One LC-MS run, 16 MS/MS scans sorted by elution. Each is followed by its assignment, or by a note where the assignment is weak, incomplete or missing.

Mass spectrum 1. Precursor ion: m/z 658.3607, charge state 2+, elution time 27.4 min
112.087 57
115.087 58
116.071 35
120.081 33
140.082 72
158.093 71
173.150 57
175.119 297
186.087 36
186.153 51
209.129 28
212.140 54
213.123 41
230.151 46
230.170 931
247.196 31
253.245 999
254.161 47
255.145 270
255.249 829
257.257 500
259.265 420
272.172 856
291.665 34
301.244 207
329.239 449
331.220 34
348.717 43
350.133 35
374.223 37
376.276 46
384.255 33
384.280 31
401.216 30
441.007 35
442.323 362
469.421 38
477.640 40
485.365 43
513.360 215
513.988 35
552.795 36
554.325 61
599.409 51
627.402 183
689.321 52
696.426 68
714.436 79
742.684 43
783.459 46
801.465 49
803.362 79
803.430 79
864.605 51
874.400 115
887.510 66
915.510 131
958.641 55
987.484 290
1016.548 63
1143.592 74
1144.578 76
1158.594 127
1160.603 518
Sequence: (tmt)-VLANSSNEPR
Match confidence: very strong, 99%
Ions assigned:
- R-NH3 immonium, 112.087
- y1-NH3, 158.093
- y1, 175.119
- whole tag, 230.170
- y2-H2O, 254.161
- y2-NH3, 255.145
- y2, 272.172
- a1, 301.244
- b1, 329.239
- y3, 401.216
- b2, 442.323
- a3, 485.365
- b3, 513.360
- a4, 599.409
- b4, 627.402
- y6, 689.321
- b5-H2O, 696.426
- b5, 714.436
- b6-H2O, 783.459
- b6, 801.465
- y7, 803.362
- y8, 874.400
- a7, 887.510
- b7, 915.510
- y9, 987.484

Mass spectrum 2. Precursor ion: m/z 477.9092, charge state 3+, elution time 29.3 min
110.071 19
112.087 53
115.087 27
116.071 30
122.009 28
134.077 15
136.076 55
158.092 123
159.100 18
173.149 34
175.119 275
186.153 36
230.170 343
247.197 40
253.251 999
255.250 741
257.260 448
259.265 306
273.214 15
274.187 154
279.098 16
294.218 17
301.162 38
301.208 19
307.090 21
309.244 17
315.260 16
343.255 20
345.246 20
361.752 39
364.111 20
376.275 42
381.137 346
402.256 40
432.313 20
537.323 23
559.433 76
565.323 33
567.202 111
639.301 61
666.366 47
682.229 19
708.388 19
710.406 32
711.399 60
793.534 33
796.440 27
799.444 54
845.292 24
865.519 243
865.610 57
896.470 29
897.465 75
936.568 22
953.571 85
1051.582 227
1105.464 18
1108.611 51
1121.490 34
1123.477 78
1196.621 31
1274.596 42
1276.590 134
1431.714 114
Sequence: [+229.1629]-K[+229.1629]YDADGC[+45.9877]R
Match confidence: strong, 90%
Ions assigned:
- R-NH3 immonium, 112.087
- Y immonium, 136.076
- y1-NH3, 158.092
- y1, 175.119
- whole tag, 230.170
- b1++, 294.218
- y2-NH3, 307.090
- y3-NH3, 364.111
- y3, 381.137
- a1, 559.433
- y5, 567.202
- y6, 682.229
- y7, 845.292
- b3, 865.519
- b5, 1051.582
- b6, 1108.611
- precursor, 1431.714

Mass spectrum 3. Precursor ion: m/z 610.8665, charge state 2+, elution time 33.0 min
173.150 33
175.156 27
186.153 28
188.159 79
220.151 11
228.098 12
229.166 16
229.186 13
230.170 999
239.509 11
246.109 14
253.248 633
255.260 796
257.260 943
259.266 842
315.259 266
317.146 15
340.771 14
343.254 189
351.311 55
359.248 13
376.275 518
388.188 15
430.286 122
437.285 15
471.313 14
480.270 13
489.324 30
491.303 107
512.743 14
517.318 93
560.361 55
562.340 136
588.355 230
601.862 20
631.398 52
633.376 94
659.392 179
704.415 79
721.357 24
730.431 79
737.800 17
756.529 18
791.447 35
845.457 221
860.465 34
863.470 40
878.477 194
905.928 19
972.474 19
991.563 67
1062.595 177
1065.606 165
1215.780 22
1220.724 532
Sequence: (tmt)-ISSAAADK(tmt)
Match confidence: very strong, 99%
Ions assigned:
- internal SSA-H2O, 228.098
- whole tag, 230.170
- internal SSA, 246.109
- a1, 315.259
- internal SSAA, 317.146
- b1, 343.254
- y1-NH3, 359.248
- y1, 376.275
- b2, 430.286
- a3, 489.324
- y2, 491.303
- b3, 517.318
- a4, 560.361
- y3, 562.340
- b4, 588.355
- precursor-H2O++, 601.862
- a5, 631.398
- y4, 633.376
- b5, 659.392
- y5, 704.415
- b6, 730.431
- y6, 791.447
- b7, 845.457
- y7-H2O, 860.465
- y7, 878.477
- precursor, 1220.724

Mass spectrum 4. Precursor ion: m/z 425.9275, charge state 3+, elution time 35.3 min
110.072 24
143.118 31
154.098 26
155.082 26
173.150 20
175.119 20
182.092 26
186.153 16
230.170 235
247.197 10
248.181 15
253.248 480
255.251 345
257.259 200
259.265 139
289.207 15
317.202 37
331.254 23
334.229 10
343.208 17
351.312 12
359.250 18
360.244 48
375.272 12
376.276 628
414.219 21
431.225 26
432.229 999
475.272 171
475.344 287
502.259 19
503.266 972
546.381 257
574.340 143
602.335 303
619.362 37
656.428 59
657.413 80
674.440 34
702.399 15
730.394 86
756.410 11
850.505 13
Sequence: (tmt)-SDAVQAVK(tmt)
Match confidence: very strong, 99%
Ions assigned:
- whole tag, 230.170
- a1, 289.207
- b1, 317.202
- y1-NH3, 359.250
- y1, 376.276
- b2-H2O, 414.219
- b2, 432.229
- a3, 475.272
- y2, 475.344
- b3, 503.266
- y3, 546.381
- a4, 574.340
- b4, 602.335
- y4-H2O, 656.428
- y4-NH3, 657.413
- y4, 674.440
- a5, 702.399
- b5, 730.394

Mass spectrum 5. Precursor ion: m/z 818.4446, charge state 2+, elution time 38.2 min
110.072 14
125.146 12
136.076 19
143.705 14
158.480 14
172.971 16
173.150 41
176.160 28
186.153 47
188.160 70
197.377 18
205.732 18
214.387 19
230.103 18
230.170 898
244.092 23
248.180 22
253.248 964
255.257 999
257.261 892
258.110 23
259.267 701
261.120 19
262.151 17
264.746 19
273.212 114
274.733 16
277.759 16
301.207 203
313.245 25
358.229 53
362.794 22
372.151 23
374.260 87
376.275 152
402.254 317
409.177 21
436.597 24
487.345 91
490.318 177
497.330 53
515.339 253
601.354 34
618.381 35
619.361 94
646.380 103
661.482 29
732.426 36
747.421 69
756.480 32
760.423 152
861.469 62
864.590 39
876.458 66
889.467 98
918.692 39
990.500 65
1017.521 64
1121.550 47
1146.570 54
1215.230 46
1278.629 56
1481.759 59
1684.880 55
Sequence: (tmt)-ATLMNEQENK(tmt)
Match confidence: very strong, 99%
Ions assigned:
- whole tag, 230.170
- a1, 273.212
- b1, 301.207
- internal NEQ, 372.151
- a2, 374.260
- y1, 376.275
- b2, 402.254
- a3, 487.345
- y2, 490.318
- b3-H2O, 497.330
- b3, 515.339
- y3-H2O, 601.354
- a4, 618.381
- y3, 619.361
- b4, 646.380
- a5, 732.426
- y4, 747.421
- b5, 760.423
- a6, 861.469
- y5, 876.458
- b6, 889.467
- y6, 990.500
- b7, 1017.521
- y7, 1121.550
- b8, 1146.570

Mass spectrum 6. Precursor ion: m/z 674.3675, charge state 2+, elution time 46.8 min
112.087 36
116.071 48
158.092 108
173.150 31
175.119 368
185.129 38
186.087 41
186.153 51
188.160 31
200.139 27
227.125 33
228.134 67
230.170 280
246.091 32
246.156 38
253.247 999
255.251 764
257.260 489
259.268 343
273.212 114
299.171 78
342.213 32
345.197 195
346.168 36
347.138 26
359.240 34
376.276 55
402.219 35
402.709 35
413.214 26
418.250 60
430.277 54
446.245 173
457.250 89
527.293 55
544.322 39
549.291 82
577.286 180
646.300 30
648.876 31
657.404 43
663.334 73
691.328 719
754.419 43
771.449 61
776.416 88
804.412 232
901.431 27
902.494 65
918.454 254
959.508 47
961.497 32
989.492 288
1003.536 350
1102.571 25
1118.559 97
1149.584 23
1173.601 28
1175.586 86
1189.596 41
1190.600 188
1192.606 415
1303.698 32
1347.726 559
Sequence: (tmt)-DTMNINALAR
Match confidence: very strong, 99%
Ions assigned:
- R-NH3 immonium, 112.087
- y1-NH3, 158.092
- y1, 175.119
- whole tag, 230.170
- y2, 246.156
- internal INA, 299.171
- y3-NH3, 342.213
- b1, 345.197
- internal TMN, 347.138
- y3, 359.240
- internal NINA, 413.214
- a2, 418.250
- y4, 430.277
- b2, 446.245
- y5-NH3, 527.293
- y5, 544.322
- a3, 549.291
- b3, 577.286
- y6, 657.404
- a4, 663.334
- b4, 691.328
- y7-NH3, 754.419
- y7, 771.449
- a5, 776.416
- b5, 804.412
- b6-NH3, 901.431
- y8, 902.494
- b6, 918.454
- a7, 961.497
- b7, 989.492
- y9, 1003.536
- b8, 1102.571
- precursor, 1347.726

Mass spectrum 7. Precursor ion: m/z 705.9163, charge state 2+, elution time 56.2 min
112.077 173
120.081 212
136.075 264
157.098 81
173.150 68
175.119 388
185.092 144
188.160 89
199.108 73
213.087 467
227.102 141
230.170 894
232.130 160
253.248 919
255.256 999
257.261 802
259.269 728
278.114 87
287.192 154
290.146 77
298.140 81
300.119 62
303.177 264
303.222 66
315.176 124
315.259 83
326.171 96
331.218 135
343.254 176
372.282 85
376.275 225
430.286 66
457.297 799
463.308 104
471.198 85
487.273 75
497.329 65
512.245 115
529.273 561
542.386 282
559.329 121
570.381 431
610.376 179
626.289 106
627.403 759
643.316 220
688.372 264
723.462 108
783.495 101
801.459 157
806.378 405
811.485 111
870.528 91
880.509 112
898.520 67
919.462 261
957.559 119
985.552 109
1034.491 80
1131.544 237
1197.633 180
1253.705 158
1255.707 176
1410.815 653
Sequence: (tmt)-TVEEIFSK(tmt)
Match confidence: strong, 90%
Ions assigned:
- F immonium, 120.081
- whole tag, 230.170
- a1, 303.222
- b1, 331.218
- y1, 376.275
- b2, 430.286
- y2, 463.308
- b3, 559.329
- y3, 610.376
- b4, 688.372
- y4, 723.462
- b5, 801.459
- precursor, 1410.815
Apparently also in the isolation window: (tmt)-LNIGPSSSPDIYNPEAGR, charge 3, m/z 706.04; its peaks: y1 175.119, y3 303.177, b2 457.297, y5 529.273, b3 570.381, b4 627.403, y6 643.316, y7 806.378, b6 811.485, b7 898.520, y8 919.462, b8 985.552, y9 1034.491, y10 1131.544, b10 1197.633

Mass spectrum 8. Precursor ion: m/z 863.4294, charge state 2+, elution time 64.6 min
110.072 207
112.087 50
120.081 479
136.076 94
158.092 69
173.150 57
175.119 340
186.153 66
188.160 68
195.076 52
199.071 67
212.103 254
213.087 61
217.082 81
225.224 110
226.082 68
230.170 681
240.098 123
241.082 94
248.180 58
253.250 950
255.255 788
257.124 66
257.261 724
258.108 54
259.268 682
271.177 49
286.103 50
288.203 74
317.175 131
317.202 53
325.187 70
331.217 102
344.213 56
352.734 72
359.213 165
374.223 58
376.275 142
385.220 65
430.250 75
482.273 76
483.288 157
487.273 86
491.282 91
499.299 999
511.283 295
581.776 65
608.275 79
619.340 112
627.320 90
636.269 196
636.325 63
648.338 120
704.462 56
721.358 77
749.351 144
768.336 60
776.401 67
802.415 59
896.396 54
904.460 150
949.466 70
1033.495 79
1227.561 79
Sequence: [+229.1629]-EAGC[+45.9877]LLSYDPNLR
Match confidence: strong, 90%
Ions assigned:
- R-NH3 immonium, 112.087
- Y immonium, 136.076
- y1-NH3, 158.092
- y1, 175.119
- whole tag, 230.170
- y2-NH3, 271.177
- y2, 288.203
- internal PNL, 325.187
- a1, 331.217
- b1, 359.213
- y3-NH3, 385.220
- b2, 430.250
- y4-NH3, 482.273
- b3, 487.273
- y4, 499.299
- a4, 608.275
- b4, 636.269
- a5, 721.358
- b5, 749.351
- b7, 949.466
- b9, 1227.561

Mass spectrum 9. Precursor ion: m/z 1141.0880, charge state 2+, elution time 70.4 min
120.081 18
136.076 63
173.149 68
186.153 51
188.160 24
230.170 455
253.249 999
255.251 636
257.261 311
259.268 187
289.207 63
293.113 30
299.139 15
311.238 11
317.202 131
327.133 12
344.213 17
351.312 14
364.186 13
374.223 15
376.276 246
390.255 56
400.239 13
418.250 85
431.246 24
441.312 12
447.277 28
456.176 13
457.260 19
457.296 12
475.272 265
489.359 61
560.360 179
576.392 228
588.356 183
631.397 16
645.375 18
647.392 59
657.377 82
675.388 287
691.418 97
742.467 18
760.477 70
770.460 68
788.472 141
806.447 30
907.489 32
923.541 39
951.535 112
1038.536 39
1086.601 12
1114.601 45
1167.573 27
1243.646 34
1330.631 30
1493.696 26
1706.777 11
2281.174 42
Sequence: (tmt)-STGISLYYEMTDDSLK(tmt)
Match confidence: very strong, 99%
Ions assigned:
- Y immonium, 136.076
- whole tag, 230.170
- a1, 289.207
- internal YE, 293.113
- internal YY-CO, 299.139
- b1, 317.202
- internal YY, 327.133
- internal SLY, 364.186
- y1, 376.276
- a2, 390.255
- b2-H2O, 400.239
- b2, 418.250
- a3, 447.277
- internal YYE, 456.176
- b3-H2O, 457.260
- b3, 475.272
- y2, 489.359
- a4, 560.360
- y3, 576.392
- b4, 588.356
- a5, 647.392
- b5-H2O, 657.377
- b5, 675.388
- y4, 691.418
- a6, 760.477
- b6-H2O, 770.460
- b6, 788.472
- y5, 806.447
- y6, 907.489
- a7, 923.541
- b7, 951.535
- y7, 1038.536
- a8, 1086.601
- b8, 1114.601
- y8, 1167.573
- b9, 1243.646
- y9, 1330.631
- y10, 1493.696
- precursor, 2281.174

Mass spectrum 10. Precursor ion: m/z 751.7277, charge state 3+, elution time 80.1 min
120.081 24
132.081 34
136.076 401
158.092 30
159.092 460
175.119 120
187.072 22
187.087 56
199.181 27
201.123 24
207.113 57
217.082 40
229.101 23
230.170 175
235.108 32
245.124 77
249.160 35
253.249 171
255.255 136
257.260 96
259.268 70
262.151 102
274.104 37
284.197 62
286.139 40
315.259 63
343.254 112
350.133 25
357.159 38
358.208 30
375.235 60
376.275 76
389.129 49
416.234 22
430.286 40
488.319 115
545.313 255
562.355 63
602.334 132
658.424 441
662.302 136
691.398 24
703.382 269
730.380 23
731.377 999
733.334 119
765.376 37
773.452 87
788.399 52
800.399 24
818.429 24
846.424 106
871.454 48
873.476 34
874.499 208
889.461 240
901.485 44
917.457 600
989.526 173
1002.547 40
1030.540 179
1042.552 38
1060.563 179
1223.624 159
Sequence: (tmt)-ISDGEWLYADTDGILISR
Match confidence: very strong, 99%
Ions assigned:
- Y immonium, 136.076
- y1-NH3, 158.092
- W immonium, 159.092
- y1, 175.119
- internal GE, 187.072
- internal IS, 201.123
- internal YA-CO, 207.113
- internal DT, 217.082
- whole tag, 230.170
- internal YA, 235.108
- y2-NH3, 245.124
- y2, 262.151
- internal TDG, 274.104
- internal GIL, 284.197
- internal DGI, 286.139
- a1, 315.259
- b1, 343.254
- internal YAD, 350.133
- y3-NH3, 358.208
- y3, 375.235
- internal SDGE, 389.129
- b2, 430.286
- y4, 488.319
- b3, 545.313
- b4, 602.334
- y6, 658.424
- a5, 703.382
- b5, 731.377
- y7, 773.452
- y15-NH3++, 846.424
- y8, 874.499
- a6, 889.461
- b6, 917.457
- y9, 989.526
- a7, 1002.547
- b7, 1030.540
- y10-H2O, 1042.552
- y10, 1060.563
- y11, 1223.624

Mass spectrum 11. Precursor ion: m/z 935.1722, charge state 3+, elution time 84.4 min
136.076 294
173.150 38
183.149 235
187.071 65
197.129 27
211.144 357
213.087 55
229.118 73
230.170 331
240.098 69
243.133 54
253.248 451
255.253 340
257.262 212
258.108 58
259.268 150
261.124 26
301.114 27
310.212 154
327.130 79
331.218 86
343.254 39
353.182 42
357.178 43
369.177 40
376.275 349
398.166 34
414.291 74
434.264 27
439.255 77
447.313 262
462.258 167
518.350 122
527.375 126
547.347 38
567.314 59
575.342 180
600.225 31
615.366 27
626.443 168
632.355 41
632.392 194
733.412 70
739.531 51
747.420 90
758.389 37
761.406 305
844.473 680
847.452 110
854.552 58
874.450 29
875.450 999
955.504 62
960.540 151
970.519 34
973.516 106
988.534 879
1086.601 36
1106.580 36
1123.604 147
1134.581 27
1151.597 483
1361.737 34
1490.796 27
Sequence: (tmt)-TMLGENLYPLVEQLEPDNAAK(tmt)
Match confidence: very strong, 99%
Ions assigned:
- Y immonium, 136.076
- internal PL-CO, 183.149
- internal GE, 187.071
- internal PL, 211.144
- internal PD, 213.087
- internal VE, 229.118
- whole tag, 230.170
- internal EQ-H2O, 240.098
- internal LE, 243.133
- internal EQ, 258.108
- internal YP, 261.124
- internal GEN, 301.114
- internal PLV, 310.212
- internal PDN, 327.130
- b1, 331.218
- internal ENL, 357.178
- y1, 376.275
- internal PDNA, 398.166
- a2, 434.264
- internal PLVE, 439.255
- y2, 447.313
- b2, 462.258
- y3, 518.350
- a3, 547.347
- internal PLVEQ, 567.314
- b3, 575.342
- y4-NH3, 615.366
- y4, 632.392
- a5, 733.412
- y5, 747.420
- b5, 761.406
- y6, 844.473
- a6, 847.452
- b6, 875.450
- y7-H2O, 955.504
- a7, 960.540
- b7-H2O, 970.519
- y7, 973.516
- b7, 988.534
- y8, 1086.601
- y18-NH3++, 1106.580
- a8, 1123.604
- b8, 1151.597
- b10, 1361.737

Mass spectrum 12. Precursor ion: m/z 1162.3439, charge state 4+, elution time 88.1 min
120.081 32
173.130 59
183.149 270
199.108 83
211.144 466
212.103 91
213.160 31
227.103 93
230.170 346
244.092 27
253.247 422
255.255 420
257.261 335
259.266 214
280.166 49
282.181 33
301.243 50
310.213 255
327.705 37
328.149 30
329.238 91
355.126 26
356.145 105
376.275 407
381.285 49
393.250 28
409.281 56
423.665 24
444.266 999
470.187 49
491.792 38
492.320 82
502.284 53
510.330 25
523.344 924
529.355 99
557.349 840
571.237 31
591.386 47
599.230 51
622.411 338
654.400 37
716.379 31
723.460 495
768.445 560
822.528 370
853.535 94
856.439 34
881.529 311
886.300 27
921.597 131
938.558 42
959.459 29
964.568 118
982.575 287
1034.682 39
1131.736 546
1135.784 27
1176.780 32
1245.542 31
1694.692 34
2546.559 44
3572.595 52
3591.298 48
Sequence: (tmt)-VDIPNITPEENEGDDADDNEK(tmt)NDTESSIPLVVTVFK(tmt)
Match confidence: strong, 90%
Ions assigned:
- F immonium, 120.081
- internal IP-CO, 183.149
- internal TP, 199.108
- internal IP, 211.144
- internal PN, 212.103
- internal LV, 213.160
- internal PE, 227.103
- whole tag, 230.170
- internal EN, 244.092
- a1, 301.243
- internal PLV, 310.213
- internal TPE, 328.149
- b1, 329.238
- internal PEE, 356.145
- y1, 376.275
- internal PLVV, 409.281
- b2, 444.266
- internal PEEN, 470.187
- internal PLVVT, 510.330
- y2, 523.344
- a3, 529.355
- b3, 557.349
- internal PEENE, 599.230
- y3, 622.411
- b4, 654.400
- internal DNEK(tmt), 716.379
- y4, 723.460
- b5, 768.445
- y5, 822.528
- a6, 853.535
- b6, 881.529
- y6, 921.597
- b7-H2O, 964.568
- b7, 982.575
- y7, 1034.682
- y8, 1131.736

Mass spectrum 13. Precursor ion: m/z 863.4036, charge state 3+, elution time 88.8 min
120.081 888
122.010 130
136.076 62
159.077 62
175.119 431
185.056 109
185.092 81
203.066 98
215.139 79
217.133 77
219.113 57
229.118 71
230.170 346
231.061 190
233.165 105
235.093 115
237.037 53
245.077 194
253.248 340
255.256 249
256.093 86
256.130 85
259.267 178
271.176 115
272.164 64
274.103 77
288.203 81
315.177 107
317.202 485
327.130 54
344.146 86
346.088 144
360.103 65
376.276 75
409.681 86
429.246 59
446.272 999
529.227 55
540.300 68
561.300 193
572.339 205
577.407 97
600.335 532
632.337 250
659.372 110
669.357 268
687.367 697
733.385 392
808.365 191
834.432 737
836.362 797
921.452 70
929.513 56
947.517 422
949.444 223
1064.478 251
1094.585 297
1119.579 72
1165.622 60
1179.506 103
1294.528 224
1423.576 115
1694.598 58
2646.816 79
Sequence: [+229.1629]-SPWSC[+45.9877]LDDDEAFLTTADSAIR
Match confidence: strong, 90%
Ions assigned:
- F immonium, 120.081
- internal SA, 159.077
- y1, 175.119
- internal DS-H2O, 185.056
- internal DS, 203.066
- internal LT, 215.139
- internal AF, 219.113
- internal LD, 229.118
- whole tag, 230.170
- internal DD, 231.061
- internal SC[+45.9877], 237.037
- internal DE, 245.077
- internal ADS-H2O, 256.093
- y2-NH3, 271.176
- internal ADS, 274.103
- y2, 288.203
- b1, 317.202
- internal LDD, 344.146
- internal DDD, 346.088
- internal DDE, 360.103
- y4-NH3, 429.246
- y4, 446.272
- y5, 561.300
- a3, 572.339
- b3, 600.335
- y6, 632.337
- a4, 659.372
- b4-H2O, 669.357
- b4, 687.367
- y7, 733.385
- a5, 808.365
- y8, 834.432
- b5, 836.362
- a6, 921.452
- y9-H2O, 929.513
- y9, 947.517
- b6, 949.444
- b7, 1064.478
- y10, 1094.585
- y11, 1165.622
- b8, 1179.506
- b9, 1294.528
- b10, 1423.576

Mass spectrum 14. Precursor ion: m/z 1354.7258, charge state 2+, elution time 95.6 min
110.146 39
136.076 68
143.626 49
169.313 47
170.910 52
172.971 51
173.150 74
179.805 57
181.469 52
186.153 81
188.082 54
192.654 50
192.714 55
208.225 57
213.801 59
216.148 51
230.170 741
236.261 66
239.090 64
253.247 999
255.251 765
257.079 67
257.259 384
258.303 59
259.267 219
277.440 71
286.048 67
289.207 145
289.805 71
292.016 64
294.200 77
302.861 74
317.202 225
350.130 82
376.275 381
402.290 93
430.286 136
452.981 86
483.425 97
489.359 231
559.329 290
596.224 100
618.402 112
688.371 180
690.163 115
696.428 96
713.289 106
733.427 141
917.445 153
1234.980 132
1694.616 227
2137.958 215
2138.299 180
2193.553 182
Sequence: (tmt)-SIEEGGDSYNNLIQLIDELK(tmt)
Match confidence: moderate, 65%
Close rivals: (tmt)-SIEEGGDSYNNLLQLIDELK(tmt) [very weak, 20%]
I/L variants: identical fragment masses.
Ions assigned (top candidate):
- Y immonium, 136.076
- whole tag, 230.170
- a1, 289.207
- b1, 317.202
- y1, 376.275
- a2, 402.290
- b2, 430.286
- y2, 489.359
- b3, 559.329
- y3, 618.402
- b4, 688.371
- y4, 733.427
- b7, 917.445

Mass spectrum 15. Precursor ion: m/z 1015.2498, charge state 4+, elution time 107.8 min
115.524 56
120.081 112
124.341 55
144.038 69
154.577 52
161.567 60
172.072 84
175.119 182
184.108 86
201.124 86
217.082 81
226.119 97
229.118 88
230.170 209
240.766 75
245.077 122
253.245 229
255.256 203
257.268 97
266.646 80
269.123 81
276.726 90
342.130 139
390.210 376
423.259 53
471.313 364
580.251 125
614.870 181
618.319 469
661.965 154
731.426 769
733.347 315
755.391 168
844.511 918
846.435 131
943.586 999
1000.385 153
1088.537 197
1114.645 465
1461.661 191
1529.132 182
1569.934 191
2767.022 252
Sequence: (tmt)-QLPYLVGNIVEILEMNPEDEAEEDGANIDLDSQR
Match confidence: strong, 90%
Ions assigned:
- internal GN, 172.072
- y1, 175.119
- internal VE-CO, 201.124
- internal ED-CO, 217.082
- internal VE, 229.118
- whole tag, 230.170
- internal ED, 245.077
- internal PED, 342.130
- y3, 390.210
- b2, 471.313
- y5, 618.319
- b4, 731.426
- y6, 733.347
- b5, 844.511
- y7, 846.435
- b6, 943.586
- y10, 1088.537
- b8, 1114.645
- y13, 1461.661

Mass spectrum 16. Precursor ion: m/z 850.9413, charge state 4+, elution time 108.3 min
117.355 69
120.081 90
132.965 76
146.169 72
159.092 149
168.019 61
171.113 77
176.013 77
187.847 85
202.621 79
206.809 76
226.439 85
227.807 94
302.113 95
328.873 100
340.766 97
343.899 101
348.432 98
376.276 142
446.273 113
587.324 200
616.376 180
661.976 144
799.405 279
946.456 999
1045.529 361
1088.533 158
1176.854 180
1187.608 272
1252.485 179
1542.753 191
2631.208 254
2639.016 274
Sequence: (tmt)-IDEETEVLVLASDGLWDVVQNDDAVSIAR
Match confidence: strong, 90%
Ions assigned:
- W immonium, 159.092
- internal GL, 171.113
- internal WD, 302.113
- y4, 446.273
- b3, 587.324
- y6, 616.376
- b5-H2O, 799.405
- b6, 946.456
- b7, 1045.529
- y10, 1088.533
- y11, 1187.608

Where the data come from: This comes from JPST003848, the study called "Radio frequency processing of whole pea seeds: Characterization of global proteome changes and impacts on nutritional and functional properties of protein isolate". organism=Lathyrus oleraceus subsp. oleraceus. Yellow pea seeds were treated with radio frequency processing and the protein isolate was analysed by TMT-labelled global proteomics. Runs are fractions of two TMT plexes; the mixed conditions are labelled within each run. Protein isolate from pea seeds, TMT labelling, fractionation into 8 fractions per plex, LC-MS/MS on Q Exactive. The sample: material: seed protein isolate. Digest: trypsin. The instrument was Q Exactive.